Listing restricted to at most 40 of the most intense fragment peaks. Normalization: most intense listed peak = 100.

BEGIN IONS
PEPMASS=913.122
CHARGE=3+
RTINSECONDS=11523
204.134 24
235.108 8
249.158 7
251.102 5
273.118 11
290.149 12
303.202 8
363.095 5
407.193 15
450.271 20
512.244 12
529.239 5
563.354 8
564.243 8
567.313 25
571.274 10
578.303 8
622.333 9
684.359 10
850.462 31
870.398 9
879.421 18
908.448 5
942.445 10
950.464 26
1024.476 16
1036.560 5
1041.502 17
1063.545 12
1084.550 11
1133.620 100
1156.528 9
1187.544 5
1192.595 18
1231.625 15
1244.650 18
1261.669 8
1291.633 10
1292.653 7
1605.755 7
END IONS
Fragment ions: 1133.620: y11; 850.462: y8; 567.313: y11++; 204.134: y2; 450.271: y4; 1244.650: y12-NH3; 1041.502: b10; 1024.476: b10-NH3; 407.193: internal-PPPD; 512.244: b10-H2O++; 273.118: internal-SGQ; 571.274: internal-PSVGTE; 622.333: y12-H2O++; 303.202: y3; 563.354: y5; 1261.669: y12; 251.102: internal-YS; 1187.544: b11-NH3; 1036.560: y10; 529.239: b5-NH3
Match: [+43.0058]-KYGGPPPDSVYSGQQPSVGTEIFVGK (0.90)
PTMs: carbamylation on the N-terminus; Elemental formula: C123H185N31O40; Calculated monoisotopic mass: 2736.3395 Da; Intensity explained: 62%; Protein match: Heterogeneous nuclear ribonucleoprotein Q (SYNCRIP, O60506); Location: 143-168; Organism: Homo sapiens

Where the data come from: The sample was prepared from Homo sapiens. Experimental condition: strain: LoVo. Digested with trypsin. Fragmentation mode: HCD.